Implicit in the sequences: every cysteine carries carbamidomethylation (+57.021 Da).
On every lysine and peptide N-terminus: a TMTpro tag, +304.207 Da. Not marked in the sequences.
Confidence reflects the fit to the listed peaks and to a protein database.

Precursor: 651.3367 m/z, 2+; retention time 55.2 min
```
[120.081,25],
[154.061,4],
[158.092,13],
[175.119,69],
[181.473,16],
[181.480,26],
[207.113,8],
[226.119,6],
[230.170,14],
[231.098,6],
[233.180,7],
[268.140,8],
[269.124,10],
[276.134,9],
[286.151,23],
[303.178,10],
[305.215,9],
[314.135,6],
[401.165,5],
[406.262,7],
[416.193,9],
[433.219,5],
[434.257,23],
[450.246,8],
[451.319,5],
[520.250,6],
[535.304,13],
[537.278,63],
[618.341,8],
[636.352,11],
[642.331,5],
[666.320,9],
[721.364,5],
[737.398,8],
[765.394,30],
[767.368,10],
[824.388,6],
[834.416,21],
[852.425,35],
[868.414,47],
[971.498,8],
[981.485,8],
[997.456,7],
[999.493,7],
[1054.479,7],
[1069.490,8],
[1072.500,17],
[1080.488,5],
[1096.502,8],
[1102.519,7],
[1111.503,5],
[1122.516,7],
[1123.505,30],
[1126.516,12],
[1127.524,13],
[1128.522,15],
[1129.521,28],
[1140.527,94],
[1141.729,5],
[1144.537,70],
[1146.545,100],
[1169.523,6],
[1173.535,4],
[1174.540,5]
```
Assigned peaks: 120.081 (F immonium) | 158.092 (y1-NH3) | 175.119 (y1) | 231.098 (int TE) | 276.134 (int FQ) | 286.151 (y2-NH3) | 303.178 (y2) | 305.215 (whole tag) | 406.262 (a1) | 433.219 (y3-NH3) | 434.257 (b1) | 450.246 (y3) | 520.250 (y4-NH3) | 535.304 (b2) | 537.278 (y4) | 618.341 (b3-H2O) | 636.352 (b3) | 642.331 (prec-H2O++) | 666.320 (y5) | 737.398 (a4) | 765.394 (b4) | 767.368 (y6) | 834.416 (b5-H2O) | 852.425 (b5) | 868.414 (y7) | 971.498 (a6) | 981.485 (b6-H2O) | 999.493 (b6)
Possible identities:
1. ETTESFQR	high
Chemical formula: C49[13C]7H89N13[15N]2O20; Explained intensity: 46%; Bonds covered: 7 of 7; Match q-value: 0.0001; Organism: Mus musculus; Measured neutral mass: 1300.659 Da; Order not fixed by the main ion series: none

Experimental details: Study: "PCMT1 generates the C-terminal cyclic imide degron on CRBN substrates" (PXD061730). The study covers Homo sapiens and Mus musculus. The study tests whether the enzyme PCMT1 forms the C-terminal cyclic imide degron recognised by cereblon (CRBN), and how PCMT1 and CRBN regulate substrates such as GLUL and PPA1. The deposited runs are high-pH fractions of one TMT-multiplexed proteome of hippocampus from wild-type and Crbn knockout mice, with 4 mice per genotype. Recorded for this sample: run type: fraction series; material: hippocampus; tmt channels: wild type and Crbn knockout mice (4 each); fraction: 7. Enzymatic digestion was performed using trypsin. Mass spectrometer Orbitrap Eclipse, fragmentation HCD.